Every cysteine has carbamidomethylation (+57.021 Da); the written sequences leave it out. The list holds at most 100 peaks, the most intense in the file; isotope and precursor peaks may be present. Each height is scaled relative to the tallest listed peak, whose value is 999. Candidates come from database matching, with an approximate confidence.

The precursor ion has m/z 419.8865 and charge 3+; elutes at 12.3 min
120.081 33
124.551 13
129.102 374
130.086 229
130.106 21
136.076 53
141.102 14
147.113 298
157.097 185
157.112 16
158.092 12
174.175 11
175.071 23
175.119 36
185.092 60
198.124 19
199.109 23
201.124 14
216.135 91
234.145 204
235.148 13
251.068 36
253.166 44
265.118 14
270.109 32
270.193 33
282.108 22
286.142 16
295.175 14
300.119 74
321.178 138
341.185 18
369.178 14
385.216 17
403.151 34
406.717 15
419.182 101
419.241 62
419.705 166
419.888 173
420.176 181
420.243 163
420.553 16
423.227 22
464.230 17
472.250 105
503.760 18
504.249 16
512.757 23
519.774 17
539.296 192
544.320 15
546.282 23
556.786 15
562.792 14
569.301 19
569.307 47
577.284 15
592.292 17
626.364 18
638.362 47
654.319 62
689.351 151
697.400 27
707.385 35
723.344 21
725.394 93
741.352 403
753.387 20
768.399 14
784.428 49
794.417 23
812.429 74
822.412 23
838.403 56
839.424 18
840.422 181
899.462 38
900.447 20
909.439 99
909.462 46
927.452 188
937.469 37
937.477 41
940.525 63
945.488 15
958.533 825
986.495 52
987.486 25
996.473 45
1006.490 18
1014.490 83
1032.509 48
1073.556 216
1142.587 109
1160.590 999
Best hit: PSDLRPGDVSSK (confident)
Monoisotopic mass: 1256.6361 Da
Explained intensity: 59%
From protein: Caldesmon (CALD1, Q05682)
Position in protein: 764-775
Measured neutral mass: 1256.638 Da
Order not fixed by the main ion series: G7-D8
Annotated peaks:
129.102: y1-H2O
130.086: y1-NH3
130.106: y1-H2O isotope
147.113: y1
157.097: a2
175.071: internal SS
185.092: b2
216.135: y2-H2O
234.145: y2
235.148: y2 isotope
270.109: internal PGD
270.193: internal LR
282.108: b3-H2O
300.119: b3
321.178: y3
369.178: internal PGDV
385.216: internal DLR
419.888: precursor^3+
423.227: y8^2+
472.250: internal SDLR
504.249: b10-NH3^2+
512.757: b10^2+
569.307: b5
592.292: y6
689.351: y7
838.403: b8
937.477: b9
940.525: y9-H2O
958.533: y9
1006.490: b10-H2O
1073.556: y10
1142.587: y11-H2O
1160.590: y11

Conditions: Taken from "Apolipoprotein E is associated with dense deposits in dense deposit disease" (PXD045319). Species sampled: Homo sapiens. The sample: material: laser-microdissected glomeruli (FFPE kidney biopsy). The digesting enzyme was trypsin.